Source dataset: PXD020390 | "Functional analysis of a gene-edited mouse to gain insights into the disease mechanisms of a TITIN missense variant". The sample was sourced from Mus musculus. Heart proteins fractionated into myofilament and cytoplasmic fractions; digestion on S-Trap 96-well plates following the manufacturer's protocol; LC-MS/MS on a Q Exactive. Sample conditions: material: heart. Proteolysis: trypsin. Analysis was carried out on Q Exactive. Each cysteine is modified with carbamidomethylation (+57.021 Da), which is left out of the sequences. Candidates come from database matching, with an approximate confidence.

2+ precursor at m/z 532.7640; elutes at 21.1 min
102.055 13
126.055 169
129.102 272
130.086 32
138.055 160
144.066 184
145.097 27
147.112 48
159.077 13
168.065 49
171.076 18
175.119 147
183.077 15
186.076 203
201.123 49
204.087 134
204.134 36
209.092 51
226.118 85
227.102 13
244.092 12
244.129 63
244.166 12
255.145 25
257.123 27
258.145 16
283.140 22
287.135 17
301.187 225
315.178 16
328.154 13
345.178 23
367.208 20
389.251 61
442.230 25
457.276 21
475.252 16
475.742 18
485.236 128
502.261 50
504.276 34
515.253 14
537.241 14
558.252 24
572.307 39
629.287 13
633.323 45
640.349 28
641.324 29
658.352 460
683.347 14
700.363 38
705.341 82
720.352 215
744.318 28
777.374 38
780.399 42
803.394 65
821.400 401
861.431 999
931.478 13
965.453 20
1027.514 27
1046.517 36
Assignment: DKTSEDTIR
How sure: confident
Lower-ranked matches: none found
PTMs: none
Precursor mass error: -1.1 ppm
Bonds covered: 7 of 8
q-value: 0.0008
Organism: Mus musculus
Neutral mass: 1063.513 Da
Order not fixed by the main ion series: T7-I8
Interpreted peaks: {"Imm-E": 102.055, "y1": 175.119, "b2-18": 226.118, "b2-17": 227.102, "b2": 244.129, "b3-17": 328.154, "b3": 345.178, "y3": 389.251, "y8^2+": 475.252, "y4": 504.276, "y5": 633.323, "y6": 720.352, "y7-18": 803.394, "y7": 821.400, "y8-18": 931.478}